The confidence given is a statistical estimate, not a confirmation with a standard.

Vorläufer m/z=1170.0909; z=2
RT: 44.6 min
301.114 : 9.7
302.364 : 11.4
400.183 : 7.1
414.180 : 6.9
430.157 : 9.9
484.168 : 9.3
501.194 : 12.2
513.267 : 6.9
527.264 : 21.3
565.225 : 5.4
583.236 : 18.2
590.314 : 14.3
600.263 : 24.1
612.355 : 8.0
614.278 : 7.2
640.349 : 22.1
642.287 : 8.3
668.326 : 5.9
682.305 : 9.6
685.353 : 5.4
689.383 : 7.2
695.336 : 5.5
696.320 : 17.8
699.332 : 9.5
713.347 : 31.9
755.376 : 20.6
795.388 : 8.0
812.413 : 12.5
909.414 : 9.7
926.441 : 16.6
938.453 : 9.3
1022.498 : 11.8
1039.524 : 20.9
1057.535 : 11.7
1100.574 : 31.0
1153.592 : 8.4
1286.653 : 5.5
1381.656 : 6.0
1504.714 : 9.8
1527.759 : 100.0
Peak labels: y5 = 590.314; y6 = 689.383; y9 = 1100.574; y10 = 1286.653; y13 = 1527.759; b5 = 513.267; b7 = 713.347; b8 = 812.413; y13-H2O^2 = 755.376; b7-H2O = 695.336; b7-NH3 = 696.320; b8-NH3 = 795.388; b14-H2O = 1504.714; a7 = 685.353; NGE internal = 301.114; VNGE internal = 400.183; NGEE internal = 430.157
Peptide: IVNGEEAVPGSWPWQVSLQDK
Estimated confidence: high, 90%
Mods: none; Chemical formula: C106H159N27O33; Theoretical neutral mass: 2338.1594 Da; Intensity explained: 53%; Backbone bonds with an ion: 7 of 20; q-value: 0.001; Stretches of unproven order: I1-E5, E6-A7, P9-S11, P13-Q15, S17-K21

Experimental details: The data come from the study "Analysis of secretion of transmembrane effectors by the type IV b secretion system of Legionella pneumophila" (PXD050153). In terms of species, the sample is from Legionella pneumophila. Peptides were generated by digestion with trypsin. Instrument used: Q Exactive. Fragmentation used: HCD.